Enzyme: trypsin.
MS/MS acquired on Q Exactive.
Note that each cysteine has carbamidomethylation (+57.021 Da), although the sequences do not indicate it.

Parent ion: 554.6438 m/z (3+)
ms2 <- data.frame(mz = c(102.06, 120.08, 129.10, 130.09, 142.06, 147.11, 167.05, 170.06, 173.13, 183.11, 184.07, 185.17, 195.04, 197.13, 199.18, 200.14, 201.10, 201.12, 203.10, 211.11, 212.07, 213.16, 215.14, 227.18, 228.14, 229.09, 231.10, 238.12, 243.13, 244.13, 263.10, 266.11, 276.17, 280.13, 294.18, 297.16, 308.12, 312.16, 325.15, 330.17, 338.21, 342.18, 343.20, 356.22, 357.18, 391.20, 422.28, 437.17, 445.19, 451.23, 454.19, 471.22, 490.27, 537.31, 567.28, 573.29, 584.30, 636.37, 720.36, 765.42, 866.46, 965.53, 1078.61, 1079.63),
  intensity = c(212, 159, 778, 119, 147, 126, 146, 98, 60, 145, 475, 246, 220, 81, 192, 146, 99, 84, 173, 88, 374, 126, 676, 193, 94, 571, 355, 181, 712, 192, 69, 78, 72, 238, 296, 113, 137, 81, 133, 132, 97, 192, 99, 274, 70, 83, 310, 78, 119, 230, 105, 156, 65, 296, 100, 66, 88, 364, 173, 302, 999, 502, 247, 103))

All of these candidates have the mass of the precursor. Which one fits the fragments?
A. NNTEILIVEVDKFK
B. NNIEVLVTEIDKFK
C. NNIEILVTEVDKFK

(C)

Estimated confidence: very strong, 99%
Fragment annotation: 102.06 = Imm-E; 120.08 = Imm-F; 129.10 = y1-H2O; 130.09 = y1-NH3; 147.11 = y1; 173.13 = int(VT-CO); 183.11 = int(VT-H2O); 185.17 = int(LV-CO); 199.18 = int(IL-CO); 200.14 = int(NI-CO); 201.10 = a2; 201.12 = int(VT); 203.10 = int(TE-CO); 212.07 = b2-NH3; 213.16 = int(LV); 215.14 = int(IE-CO); 227.18 = int(IL); 228.14 = int(NI); 229.09 = b2; 231.10 = int(TE); 243.13 = int(IE); 244.13 = int(DK); 276.17 = y2-H2O; 294.18 = y2; 312.16 = int(VTE-H2O); 325.15 = b3-NH3; 330.17 = int(VTE); 338.21 = int(IEI-H2O); 342.18 = b3; 343.20 = int(VDK); 356.22 = int(IEI); 357.18 = int(NIE); 391.20 = int(DKF); 422.28 = y3; 445.19 = int(TEVD); 454.19 = b4-NH3; 471.22 = b4; 490.27 = int(VDKF); 537.31 = y4; 567.28 = b5-NH3; 584.30 = b5; 636.37 = y5; 765.42 = y6; 866.46 = y7; 965.53 = y8; 1078.61 = y9